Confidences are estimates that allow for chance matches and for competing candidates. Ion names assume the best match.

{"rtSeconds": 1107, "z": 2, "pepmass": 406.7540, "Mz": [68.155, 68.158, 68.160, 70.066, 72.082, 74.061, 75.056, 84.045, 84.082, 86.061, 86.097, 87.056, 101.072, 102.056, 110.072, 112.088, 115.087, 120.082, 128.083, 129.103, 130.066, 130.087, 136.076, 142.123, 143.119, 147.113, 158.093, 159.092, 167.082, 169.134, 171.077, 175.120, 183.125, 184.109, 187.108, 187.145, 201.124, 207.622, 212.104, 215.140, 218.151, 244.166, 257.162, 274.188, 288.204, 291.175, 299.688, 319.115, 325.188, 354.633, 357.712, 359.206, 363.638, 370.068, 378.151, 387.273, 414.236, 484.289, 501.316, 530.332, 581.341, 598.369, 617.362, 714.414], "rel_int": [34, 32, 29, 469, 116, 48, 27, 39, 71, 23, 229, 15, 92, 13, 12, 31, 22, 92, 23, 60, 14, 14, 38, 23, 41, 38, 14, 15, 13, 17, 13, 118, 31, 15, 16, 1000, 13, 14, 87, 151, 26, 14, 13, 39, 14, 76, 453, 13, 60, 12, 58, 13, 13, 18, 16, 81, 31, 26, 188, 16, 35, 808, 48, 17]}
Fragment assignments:
70.066  P immonium
72.082  V immonium
74.061  a1
86.097  L/I immonium
87.056  N immonium
112.088  R-NH3 immonium
158.093  y1-NH3
175.120  y1
184.109  int. PN-CO
187.145  a2
212.104  int. PN
215.140  b2
257.162  y2-NH3
274.188  y2
291.175  y5-NH3++
299.688  y5++
325.188  int. LPN
387.273  y3
484.289  y4-NH3
501.316  y4
581.341  y5-NH3
598.369  y5
Candidate peptides:
1. TLPNLVR: high
Modifications: none
Molecular formula: C36H65N11O10
Calculated mass: 811.4916 Da
Share of listed intensity explained: 78%
Cleavages seen: 5 of 6
Protein: Stabilin-1 (STAB1, Q9NY15)
Residues the ladder does not order: T1-L2

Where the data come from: Species sampled: Homo sapiens. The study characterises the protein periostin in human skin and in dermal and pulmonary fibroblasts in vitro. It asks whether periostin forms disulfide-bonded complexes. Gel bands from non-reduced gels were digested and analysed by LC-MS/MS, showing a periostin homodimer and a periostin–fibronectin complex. Sample conditions: material: skin; fraction: upper gel band. Cleaved with trypsin. Fragmentation was carried out by HCD, with Orbitrap Eclipse as the instrument.